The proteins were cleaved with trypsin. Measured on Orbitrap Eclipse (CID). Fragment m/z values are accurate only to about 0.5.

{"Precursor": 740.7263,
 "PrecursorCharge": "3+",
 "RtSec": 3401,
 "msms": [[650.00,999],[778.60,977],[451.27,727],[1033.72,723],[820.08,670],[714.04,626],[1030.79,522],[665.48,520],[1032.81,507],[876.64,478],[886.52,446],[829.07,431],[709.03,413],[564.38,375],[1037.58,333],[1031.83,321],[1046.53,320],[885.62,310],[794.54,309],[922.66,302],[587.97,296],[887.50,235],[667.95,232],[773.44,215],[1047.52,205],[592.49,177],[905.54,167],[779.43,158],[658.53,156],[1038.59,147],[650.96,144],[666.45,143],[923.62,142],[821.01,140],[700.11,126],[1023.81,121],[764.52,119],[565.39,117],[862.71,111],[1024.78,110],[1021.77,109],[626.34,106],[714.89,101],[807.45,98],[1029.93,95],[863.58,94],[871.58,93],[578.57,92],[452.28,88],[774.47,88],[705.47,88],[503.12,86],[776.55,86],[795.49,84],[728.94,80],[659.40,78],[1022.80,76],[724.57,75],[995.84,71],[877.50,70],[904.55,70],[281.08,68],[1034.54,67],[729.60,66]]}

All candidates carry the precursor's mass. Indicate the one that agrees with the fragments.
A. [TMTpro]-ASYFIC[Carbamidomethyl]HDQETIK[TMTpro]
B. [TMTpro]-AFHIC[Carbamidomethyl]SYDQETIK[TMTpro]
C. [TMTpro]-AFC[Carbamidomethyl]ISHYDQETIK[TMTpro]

Answer: A

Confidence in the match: 0.99
Assigned peaks: 451.27 [y1]; 452.28 [y1 M+1]; 564.38 [y2]; 565.39 [y2 M+1]; 587.97 [y7++]; 592.49 [b7++]; 626.34 [b3]; 650.00 [b8++]; 665.48 [y3]; 666.45 [y3 M+1]; 667.95 [y8++]; 714.04 [b9++]; 724.57 [y9++]; 773.44 [b4]; 774.47 [b4 M+1]; 776.55 [y4-H2O]; 778.60 [b10++]; 794.54 [y4]; 795.49 [y4 M+1]; 820.08 [b11-H2O++]; 829.07 [b11++]; 876.64 [b12-H2O++]; 885.62 [b12++]; 886.52 [b5]; 887.50 [b5 M+1]; 904.55 [y5-H2O]; 905.54 [y5-NH3]; 922.66 [y5]; 923.62 [y5 M+1]; 1037.58 [y6]; 1038.59 [y6 M+1]; 1046.53 [b6]; 1047.52 [b6 M+1]